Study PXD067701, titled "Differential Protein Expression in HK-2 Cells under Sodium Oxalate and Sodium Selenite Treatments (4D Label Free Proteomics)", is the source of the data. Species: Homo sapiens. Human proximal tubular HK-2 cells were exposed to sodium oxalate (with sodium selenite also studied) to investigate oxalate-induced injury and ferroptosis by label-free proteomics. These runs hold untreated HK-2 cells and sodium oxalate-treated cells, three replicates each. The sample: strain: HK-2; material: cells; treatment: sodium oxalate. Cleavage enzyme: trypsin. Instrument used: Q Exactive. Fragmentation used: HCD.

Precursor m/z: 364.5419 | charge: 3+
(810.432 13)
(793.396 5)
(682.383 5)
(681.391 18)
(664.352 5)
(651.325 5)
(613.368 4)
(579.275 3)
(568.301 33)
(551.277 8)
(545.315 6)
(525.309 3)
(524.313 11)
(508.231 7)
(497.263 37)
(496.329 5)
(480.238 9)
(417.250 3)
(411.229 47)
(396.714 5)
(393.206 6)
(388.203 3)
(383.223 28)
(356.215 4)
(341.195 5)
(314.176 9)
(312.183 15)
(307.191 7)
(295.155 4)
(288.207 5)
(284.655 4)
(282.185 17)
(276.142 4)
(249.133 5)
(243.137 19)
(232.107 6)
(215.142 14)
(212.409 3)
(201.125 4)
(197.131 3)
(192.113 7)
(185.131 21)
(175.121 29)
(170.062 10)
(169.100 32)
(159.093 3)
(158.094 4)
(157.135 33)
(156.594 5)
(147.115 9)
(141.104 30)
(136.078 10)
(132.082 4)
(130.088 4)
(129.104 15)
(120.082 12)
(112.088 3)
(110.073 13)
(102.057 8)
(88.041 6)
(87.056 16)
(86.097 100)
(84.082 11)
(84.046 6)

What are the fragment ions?
y1 (175.121), y2 (312.183), y2^2+ (156.594), y3 (383.223), y3^2+ (192.113), y4 (497.263), y4^2+ (249.133), y5 (568.301), y5^2+ (284.655), y6 (681.391), y6^2+ (341.195), y7 (810.432), b2 (169.100), b3 (282.185), b4 (411.229), b5 (524.313), y1-17 (158.094), y2-17 (295.155), y4-17 (480.238), y5-17 (551.277), y5-17^2+ (276.142), y6-17 (664.352), y7-17 (793.396), y7-18^2+ (396.714), a2 (141.104), int. AL-28 (157.135), int. AL (185.131), int. LE-28 (215.142), int. LE (243.137), int. ALE (314.176), imm E-18 (84.046), imm L/I (86.097), imm N (87.056), imm E (102.057), imm H (110.073), imm R-17 (112.088)

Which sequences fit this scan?
PALEIANAHR
Reliability: 99%

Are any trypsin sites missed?
Missed sites: 0.